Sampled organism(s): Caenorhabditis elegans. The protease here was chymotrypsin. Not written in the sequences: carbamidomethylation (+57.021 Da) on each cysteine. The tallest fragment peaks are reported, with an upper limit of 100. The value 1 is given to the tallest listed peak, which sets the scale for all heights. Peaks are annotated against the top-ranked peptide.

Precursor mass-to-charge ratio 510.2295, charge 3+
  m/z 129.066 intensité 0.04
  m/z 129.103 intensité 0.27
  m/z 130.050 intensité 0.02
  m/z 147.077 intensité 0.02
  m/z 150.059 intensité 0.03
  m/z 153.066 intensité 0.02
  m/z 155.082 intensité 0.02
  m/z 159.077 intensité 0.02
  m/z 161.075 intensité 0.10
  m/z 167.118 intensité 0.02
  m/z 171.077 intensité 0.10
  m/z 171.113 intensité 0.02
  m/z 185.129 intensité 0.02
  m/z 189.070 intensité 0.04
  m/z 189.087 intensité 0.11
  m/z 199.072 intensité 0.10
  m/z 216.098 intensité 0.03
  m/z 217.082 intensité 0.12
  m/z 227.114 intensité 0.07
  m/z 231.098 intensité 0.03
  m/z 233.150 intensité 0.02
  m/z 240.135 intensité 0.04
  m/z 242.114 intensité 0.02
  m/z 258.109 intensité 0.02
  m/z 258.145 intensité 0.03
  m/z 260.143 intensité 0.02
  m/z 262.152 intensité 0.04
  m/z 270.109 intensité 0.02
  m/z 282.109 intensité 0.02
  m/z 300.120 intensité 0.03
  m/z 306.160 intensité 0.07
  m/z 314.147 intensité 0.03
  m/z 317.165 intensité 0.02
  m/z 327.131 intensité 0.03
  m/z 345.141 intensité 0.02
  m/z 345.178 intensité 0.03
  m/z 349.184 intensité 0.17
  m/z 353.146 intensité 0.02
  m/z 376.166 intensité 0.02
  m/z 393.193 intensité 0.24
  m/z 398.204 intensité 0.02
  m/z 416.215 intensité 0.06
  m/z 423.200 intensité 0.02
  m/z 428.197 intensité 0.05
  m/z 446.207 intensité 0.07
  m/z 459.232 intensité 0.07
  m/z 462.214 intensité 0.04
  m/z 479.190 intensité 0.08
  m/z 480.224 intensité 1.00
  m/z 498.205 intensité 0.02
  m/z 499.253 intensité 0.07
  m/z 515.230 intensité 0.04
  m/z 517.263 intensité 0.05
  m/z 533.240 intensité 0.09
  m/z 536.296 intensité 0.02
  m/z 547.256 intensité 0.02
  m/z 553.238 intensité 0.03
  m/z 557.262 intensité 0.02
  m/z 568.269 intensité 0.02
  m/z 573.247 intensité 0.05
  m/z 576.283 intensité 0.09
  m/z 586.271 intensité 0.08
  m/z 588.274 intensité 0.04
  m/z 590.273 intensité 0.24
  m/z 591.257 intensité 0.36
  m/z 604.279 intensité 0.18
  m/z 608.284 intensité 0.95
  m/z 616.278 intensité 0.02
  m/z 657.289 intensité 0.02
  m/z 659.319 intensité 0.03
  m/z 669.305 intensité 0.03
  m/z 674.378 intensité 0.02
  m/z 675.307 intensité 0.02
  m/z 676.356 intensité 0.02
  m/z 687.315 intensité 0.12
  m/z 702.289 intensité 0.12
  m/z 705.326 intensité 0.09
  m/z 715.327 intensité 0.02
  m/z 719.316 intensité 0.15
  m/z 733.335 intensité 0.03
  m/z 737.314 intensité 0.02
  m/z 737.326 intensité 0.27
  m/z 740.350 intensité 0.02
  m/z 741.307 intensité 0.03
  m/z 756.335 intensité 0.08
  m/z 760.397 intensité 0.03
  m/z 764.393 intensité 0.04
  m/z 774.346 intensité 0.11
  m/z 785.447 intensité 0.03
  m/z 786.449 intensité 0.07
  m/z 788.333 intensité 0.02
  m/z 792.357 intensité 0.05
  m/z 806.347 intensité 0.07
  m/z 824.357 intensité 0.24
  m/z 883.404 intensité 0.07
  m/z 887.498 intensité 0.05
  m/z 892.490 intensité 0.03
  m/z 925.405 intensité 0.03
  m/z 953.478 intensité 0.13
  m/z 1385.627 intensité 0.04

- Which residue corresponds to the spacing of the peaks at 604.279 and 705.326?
  The gap amounts to 101.047; the matching residue is threonine (T) at residue mass 101.048.

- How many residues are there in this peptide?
  Its length is 14 residues.

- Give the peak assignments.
  150.06: y1+ +M, 306.16: y2+ +R, 393.19: y3+ +S, 480.22: y4+ +S, 608.28: y5+ +Q, 737.33: y6+ +E, 824.36: y7+ +S, 925.41: y8+ +T, 189.07: b2+ +GM, 317.17: b3+ +K, 446.21: b4+ +E, 533.24: b5+ +S, 604.28: b6+ +A, 705.33: b7+ +T, 792.36: b8+ +S, 376.17: y3-NH3+, 462.21: y4-H2O+, 590.27: y5-H2O+, 591.26: y5-NH3+, 719.32: y6-H2O+, 806.35: y7-H2O+, 428.20: b4-H2O+, 515.23: b5-H2O+, 586.27: b6-H2O+, 687.32: b7-H2O+, 774.35: b8-H2O+, 161.08: a2+, 576.28: a6+, 159.08: int(SA), 171.08: int(TS-H2O), 189.09: int(TS), 199.07: int(ES-H2O), 216.10: int(QS), 217.08: int(ES), 240.14: int(KE-H2O), 258.11: int(EQ), 258.15: int(KE), 260.14: int(MK), 327.13: int(SEQ-H2O), 345.14: int(SEQ), 345.18: int(KES), 416.22: int(KESA), 459.23: int(QSSR)

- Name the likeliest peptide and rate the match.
  GMKESATSEQSSRM (confidence 0.99)

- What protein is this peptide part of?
  F-ATPase gamma subunit (CELE_Y69A2AR.18, Q95XJ0), residues 243 to 256.

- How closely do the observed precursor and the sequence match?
  The calculated m/z is 510.2292, so the error is +0.6 ppm.

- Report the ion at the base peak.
  m/z 480.224 is due to y4+, that is, the last 4 residues (SSRM), charge 1+.